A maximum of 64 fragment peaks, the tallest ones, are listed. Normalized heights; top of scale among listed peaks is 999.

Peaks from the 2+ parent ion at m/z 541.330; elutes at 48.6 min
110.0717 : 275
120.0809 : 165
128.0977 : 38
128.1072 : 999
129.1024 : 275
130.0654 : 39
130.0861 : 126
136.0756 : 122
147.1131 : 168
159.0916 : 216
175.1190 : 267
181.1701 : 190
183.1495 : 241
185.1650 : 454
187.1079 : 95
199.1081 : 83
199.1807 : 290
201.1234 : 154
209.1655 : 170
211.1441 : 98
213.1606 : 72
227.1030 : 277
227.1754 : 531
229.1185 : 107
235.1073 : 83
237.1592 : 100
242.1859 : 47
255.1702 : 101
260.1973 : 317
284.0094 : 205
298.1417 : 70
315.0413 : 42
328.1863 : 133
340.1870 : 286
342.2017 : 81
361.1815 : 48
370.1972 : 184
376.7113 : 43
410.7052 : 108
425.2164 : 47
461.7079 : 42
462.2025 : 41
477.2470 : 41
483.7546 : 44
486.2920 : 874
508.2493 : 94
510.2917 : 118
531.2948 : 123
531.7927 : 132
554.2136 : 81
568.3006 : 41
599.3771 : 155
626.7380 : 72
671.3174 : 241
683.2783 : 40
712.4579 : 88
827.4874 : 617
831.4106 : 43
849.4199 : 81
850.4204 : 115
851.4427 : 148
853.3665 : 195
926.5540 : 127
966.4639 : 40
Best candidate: (ac)-LVDILPEIK
Estimated probability: 99%
Mods: acetylation on the N-terminus | Chemical formula: C51H88N10O15 | Monoisotopic mass: 1080.6431 Da | Share of listed intensity explained: 56% | Protein match: Carbonic anhydrase 5A, mitochondrial (CA5A, P35218) | Neutral mass: 1080.645 Da | Order not shown by the fragments: P6-E7
What each peak is: 147.1131: y1; 260.1973: y2; 486.2920: y4; 599.3771: y5; 712.4579: y6; 827.4874: y7; 926.5540: y8; 255.1702: b2; 370.1972: b3; 129.1024: y1-H2O; 130.0861: y1-NH3; 242.1859: y2-H2O; 237.1592: b2-H2O; 128.1072: a1; 227.1754: a2; 342.2017: a3; 183.1495: internal LP-CO; 199.1081: internal PE-CO; 201.1234: internal DI-CO; 211.1441: internal LP; 227.1030: internal PE; 229.1185: internal DI; 328.1863: internal VDI; 340.1870: internal LPE

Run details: Sample organism: Homo sapiens. The proteins were cleaved with trypsin. Fragmentation was carried out by HCD.